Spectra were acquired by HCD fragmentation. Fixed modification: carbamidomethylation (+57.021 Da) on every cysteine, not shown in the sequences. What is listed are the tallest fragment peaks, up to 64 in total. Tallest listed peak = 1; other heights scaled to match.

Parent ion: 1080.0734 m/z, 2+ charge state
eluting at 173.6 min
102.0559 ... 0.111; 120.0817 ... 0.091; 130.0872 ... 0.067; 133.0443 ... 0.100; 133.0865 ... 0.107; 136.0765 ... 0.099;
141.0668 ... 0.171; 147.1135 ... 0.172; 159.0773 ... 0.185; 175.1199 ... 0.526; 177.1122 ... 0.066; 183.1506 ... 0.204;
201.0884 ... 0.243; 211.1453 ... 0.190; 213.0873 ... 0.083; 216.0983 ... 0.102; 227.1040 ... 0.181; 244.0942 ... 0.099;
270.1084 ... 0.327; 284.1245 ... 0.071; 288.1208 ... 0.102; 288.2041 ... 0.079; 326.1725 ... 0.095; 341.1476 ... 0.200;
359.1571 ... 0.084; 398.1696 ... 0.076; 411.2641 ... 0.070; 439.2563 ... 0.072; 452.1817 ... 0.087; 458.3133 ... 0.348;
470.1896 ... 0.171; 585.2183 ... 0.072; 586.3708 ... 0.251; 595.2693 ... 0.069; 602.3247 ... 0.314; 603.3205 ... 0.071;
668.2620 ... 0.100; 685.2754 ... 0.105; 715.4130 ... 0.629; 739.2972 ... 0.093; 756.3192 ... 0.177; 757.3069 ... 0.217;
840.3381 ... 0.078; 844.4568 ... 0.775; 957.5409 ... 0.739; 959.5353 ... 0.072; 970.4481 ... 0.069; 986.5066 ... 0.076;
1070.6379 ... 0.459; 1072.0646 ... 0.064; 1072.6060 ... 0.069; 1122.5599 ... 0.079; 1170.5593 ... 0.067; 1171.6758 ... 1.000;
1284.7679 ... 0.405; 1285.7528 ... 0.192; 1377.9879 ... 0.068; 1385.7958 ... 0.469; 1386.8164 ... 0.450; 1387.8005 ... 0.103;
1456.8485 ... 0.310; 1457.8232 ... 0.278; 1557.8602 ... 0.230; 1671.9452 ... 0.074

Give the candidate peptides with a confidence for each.
GTEAENTATLTLLEQ(deam)QGLIR - very strong, 98%

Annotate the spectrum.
[(1171.6758, "y10"), (844.4568, "y7"), (957.5409, "y8"), (715.4130, "y6"), (175.1199, "y1"), (1385.7958, "y12"), (1070.6379, "y9"), (1284.7679, "y11"), (458.3133, "y4"), (270.1084, "b3-H2O"), (1456.8485, "y13"), (586.3708, "y5"), (201.0884, "internal-EA"), (757.3069, "b8-NH3"), (341.1476, "b4-H2O"), (159.0773, "b2"), (756.3192, "b8-H2O"), (470.1896, "b5-H2O"), (141.0668, "b2-H2O"), (102.0559, "Imm-E"), (685.2754, "b7-H2O"), (216.0983, "internal-NT"), (288.1208, "b3"), (244.0942, "internal-EN"), (359.1571, "b4"), (288.2041, "y2"), (1671.9452, "y15"), (585.2183, "b6-NH3"), (970.4481, "b10-H2O")]